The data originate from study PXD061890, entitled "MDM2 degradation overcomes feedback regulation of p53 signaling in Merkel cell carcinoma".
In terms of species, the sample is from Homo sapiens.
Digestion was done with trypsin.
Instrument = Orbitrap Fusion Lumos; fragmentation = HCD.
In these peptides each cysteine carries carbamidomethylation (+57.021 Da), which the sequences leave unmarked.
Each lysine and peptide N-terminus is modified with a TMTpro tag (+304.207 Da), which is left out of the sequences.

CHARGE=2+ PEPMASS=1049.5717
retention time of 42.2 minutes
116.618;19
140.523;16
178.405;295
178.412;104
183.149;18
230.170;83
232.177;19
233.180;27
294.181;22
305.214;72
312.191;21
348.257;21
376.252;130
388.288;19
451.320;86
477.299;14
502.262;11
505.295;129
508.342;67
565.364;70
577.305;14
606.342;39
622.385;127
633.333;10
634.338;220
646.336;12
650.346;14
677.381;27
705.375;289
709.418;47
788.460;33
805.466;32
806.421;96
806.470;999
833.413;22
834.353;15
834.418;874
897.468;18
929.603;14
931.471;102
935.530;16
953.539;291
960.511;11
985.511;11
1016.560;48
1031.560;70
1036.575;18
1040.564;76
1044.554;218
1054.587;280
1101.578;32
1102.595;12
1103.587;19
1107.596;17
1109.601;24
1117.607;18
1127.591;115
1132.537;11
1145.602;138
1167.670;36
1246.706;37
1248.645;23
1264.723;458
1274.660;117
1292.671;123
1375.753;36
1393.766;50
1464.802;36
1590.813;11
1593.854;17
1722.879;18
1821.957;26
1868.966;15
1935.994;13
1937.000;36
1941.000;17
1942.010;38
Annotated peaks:
ion	m/z
y6	806.470
b5	834.418
y10	1264.723
y7	953.539
b4	705.375
y8	1054.587
b3	634.338
b7	1044.554
b8	1145.602
b1	376.252
b2	505.295
y4	622.385
b9	1292.671
b9-H2O	1274.660
b8-H2O	1127.591
b6	931.471
a5	806.421
y1	451.320
p-H2O²⁺	1040.564
cleaved tag	305.214
y3	565.364
y2	508.342
y11	1393.766
a7	1016.560
y5	709.418
a3	606.342
y10-H2O	1246.706
y12	1464.802
y9	1167.670
y11-H2O	1375.753
y6-H2O	788.460
a4	677.381
int(PIT-H2O)	294.181
a1	348.257
int(PIT)	312.191
y8-H2O	1036.575
y14	1722.879
a8	1117.607
y13	1593.854
y7-H2O	935.530
a2	477.299
b13	1590.813
Plausible peptides:
1. AEEAEPITFPSGGGK (99%)
Formula: C81[13C]14H150N18[15N]4O30
Calculated mass: 2097.1239 Da
Explained intensity: 83%
Cleavages seen: 14 of 14
Protein match: Striatin-3 (STRN3, Q13033)
Position in protein: 411-425
Protein's organism: Homo sapiens
Observed mass: 2097.129 Da